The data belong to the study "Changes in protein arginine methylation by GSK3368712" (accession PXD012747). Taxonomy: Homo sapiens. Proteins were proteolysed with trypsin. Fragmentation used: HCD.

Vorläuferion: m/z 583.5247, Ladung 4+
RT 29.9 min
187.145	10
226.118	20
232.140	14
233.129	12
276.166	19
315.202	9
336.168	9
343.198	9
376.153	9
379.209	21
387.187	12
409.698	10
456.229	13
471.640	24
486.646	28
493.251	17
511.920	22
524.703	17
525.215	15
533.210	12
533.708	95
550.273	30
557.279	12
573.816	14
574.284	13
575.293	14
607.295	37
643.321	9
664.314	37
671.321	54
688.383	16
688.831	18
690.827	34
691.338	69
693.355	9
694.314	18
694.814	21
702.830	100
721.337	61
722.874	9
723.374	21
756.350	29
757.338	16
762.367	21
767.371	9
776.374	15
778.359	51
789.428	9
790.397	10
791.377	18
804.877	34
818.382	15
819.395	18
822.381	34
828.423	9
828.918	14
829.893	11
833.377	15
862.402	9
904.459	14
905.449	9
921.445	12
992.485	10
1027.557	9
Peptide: GR[Dimethyl]GGGSGNFM[Oxidation]GRGGNFGGGGGNFGR [0.35]
Neutral mass: 2330.070 Da
Assigned peaks:
y2	232.140
b8++	336.168
y3	379.209
b9++	409.698
y4	493.251
y5	550.273
b7	557.279
y6	607.295
y7	664.314
b8	671.321
b15-H2O++	694.814
y8	721.337
y16++	757.338
y9	778.359
a9	790.397
b9	818.382